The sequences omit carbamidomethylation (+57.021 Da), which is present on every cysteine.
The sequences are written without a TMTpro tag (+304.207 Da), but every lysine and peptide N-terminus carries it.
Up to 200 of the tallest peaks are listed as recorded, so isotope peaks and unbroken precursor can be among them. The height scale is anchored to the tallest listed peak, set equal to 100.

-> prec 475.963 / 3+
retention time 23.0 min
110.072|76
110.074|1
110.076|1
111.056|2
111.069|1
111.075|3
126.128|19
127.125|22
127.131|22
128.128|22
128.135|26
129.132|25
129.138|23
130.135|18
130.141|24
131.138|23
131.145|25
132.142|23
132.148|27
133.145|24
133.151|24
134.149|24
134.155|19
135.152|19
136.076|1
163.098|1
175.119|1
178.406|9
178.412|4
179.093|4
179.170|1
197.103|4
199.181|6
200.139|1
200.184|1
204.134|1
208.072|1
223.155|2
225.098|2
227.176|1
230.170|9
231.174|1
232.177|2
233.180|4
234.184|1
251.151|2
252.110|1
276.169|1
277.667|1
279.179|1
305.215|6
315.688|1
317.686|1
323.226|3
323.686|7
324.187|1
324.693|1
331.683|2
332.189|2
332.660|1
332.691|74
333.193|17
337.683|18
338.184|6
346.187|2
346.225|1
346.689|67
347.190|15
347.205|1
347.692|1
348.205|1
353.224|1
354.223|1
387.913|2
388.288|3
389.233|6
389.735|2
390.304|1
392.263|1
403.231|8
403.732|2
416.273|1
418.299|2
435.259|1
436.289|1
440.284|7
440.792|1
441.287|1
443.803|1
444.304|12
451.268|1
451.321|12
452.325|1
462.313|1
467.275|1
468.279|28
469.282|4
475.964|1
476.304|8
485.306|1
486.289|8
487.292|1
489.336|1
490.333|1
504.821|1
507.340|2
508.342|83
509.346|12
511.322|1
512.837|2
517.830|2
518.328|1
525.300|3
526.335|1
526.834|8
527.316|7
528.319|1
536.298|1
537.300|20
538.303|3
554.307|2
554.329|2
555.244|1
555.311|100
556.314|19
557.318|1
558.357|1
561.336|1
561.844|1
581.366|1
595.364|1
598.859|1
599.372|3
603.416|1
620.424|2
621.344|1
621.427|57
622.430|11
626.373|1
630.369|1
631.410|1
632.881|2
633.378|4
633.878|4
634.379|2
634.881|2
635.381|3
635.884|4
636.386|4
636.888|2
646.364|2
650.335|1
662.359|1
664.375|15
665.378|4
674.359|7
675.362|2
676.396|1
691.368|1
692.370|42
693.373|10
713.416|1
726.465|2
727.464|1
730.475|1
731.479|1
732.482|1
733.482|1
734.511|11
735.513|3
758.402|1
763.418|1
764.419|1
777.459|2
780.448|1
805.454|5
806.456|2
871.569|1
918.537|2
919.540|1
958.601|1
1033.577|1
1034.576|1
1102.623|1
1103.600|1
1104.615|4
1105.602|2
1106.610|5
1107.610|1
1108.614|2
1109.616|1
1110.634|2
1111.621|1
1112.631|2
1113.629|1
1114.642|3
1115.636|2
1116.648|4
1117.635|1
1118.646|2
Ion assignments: 110.072 immonium H | 126.128 tag reporter | 127.125 tag reporter | 127.131 tag reporter | 128.128 tag reporter | 128.135 tag reporter | 129.132 tag reporter | 129.138 tag reporter | 130.135 tag reporter | 130.141 tag reporter | 131.138 tag reporter | 131.145 tag reporter | 132.142 tag reporter | 132.148 tag reporter | 133.145 tag reporter | 133.151 tag reporter | 134.149 tag reporter | 134.155 tag reporter | 135.152 tag reporter | 136.076 immonium Y | 197.103 int. SH-CO | 199.181 int. LI-CO | 200.184 int. LI-CO M+1 | 223.155 int. HL-CO | 225.098 int. SH | 227.176 int. LI | 251.151 int. HL | 305.215 whole tag | 337.683 b3-H2O^2 | 338.184 int. SHL | 346.689 b3^2 | 347.190 b3^2 M+1 | 347.692 b3^2 M+2 | 403.231 b4^2 | 403.732 b4^2 M+1 | 436.289 y5^2 | 440.284 a1 | 441.287 a1 M+1 | 451.268 int. SHLI | 451.321 y1 | 452.325 y1 M+1 | 468.279 b1 | 469.282 b1 M+1 | 475.964 precursor^3 | 490.333 y2-H2O | 508.342 y2 | 509.346 y2 M+1 | 527.316 a2 | 528.319 a2 M+1 | 537.300 b2-H2O | 538.303 b2-H2O M+1 | 555.311 b2 | 556.314 b2 M+1 | 557.318 b2 M+2 | 603.416 y3-H2O | 621.427 y3 | 622.430 y3 M+1 | 664.375 a3 | 665.378 a3 M+1 | 674.359 b3-H2O | 675.362 b3-H2O M+1 | 692.370 b3 | 693.373 b3 M+1 | 734.511 y4 | 735.513 y4 M+1 | 777.459 a4 | 805.454 b4 | 806.456 b4 M+1 | 871.569 y5 | 918.537 b5 | 919.540 b5 M+1 | 958.601 y6
Proposed sequence: YSHLIGK
ID confidence: near certain, 99%
Elemental formula: C54[13C]14H110N12[15N]4O16
Theoretical neutral mass: 1424.8637 Da
Intensity explained: 77%
Protein: Sperm-associated antigen 7 (SPAG7, O75391)
Residues the ladder does not order: none

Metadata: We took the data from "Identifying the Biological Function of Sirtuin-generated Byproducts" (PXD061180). The sample originates from Homo sapiens. Recorded for this sample: strain: HCT116; material: cell lysate; extract: soluble fraction after 48-58 °C heat gradient; multiplexed treatments: water control, O-acetyl-ADP-ribose, ADP-ribose, nicotinamide, NAD, AMP (1 mM each). Digestion protease: trypsin. The instrument in this experiment was Orbitrap Fusion Lumos; ions were fragmented by HCD.